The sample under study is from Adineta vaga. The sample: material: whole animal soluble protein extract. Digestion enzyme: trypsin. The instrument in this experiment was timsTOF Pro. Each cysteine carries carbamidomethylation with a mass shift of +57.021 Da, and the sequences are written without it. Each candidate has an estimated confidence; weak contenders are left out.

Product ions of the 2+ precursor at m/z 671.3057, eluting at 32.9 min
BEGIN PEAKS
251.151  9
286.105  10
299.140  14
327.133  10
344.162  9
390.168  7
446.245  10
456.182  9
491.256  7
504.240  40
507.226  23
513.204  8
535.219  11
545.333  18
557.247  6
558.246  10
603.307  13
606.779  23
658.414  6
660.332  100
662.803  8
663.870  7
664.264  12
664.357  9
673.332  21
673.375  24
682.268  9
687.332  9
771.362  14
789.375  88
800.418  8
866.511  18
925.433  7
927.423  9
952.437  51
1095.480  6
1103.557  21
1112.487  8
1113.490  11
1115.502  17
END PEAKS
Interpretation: EPYYEGVEEAR
Certainty: 0.99
Molecular formula: C59H84N14O22
Monoisotopic mass: 1340.5885 Da
Precursor error: +6.2 ppm
Matched intensity: 60%
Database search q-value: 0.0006
Measured neutral mass: 1340.597 Da
Residues the ladder does not order: E8-R11
Matched peaks:
BEGIN PEAKS
251.151  9 "?"
286.105  10 "?"
299.140  14 "int(YY-28)"
327.133  10 "int(YY)"
344.162  9 "?"
390.168  7 "b3"
446.245  10 "?"
456.182  9 "?"
491.256  7 "?"
504.240  40 "y4"
507.226  23 "?"
513.204  8 "?"
535.219  11 "b4-18"
545.333  18 "?"
557.247  6 "?"
558.246  10 "y9^2"
603.307  13 "y5"
606.779  23 "y10^2"
658.414  6 "?"
660.332  100 "y6"
662.803  8 "?"
663.870  7 "?"
664.264  12 "b5-18"
664.357  9 "?"
673.332  21 "?"
673.375  24 "?"
682.268  9 "b5"
687.332  9 "?"
771.362  14 "y7-18"
789.375  88 "y7"
800.418  8 "?"
866.511  18 "?"
925.433  7 "?"
927.423  9 "?"
952.437  51 "y8"
1095.480  6 "?"
1103.557  21 "?"
1112.487  8 "?"
1113.490  11 "?"
1115.502  17 "y9"
END PEAKS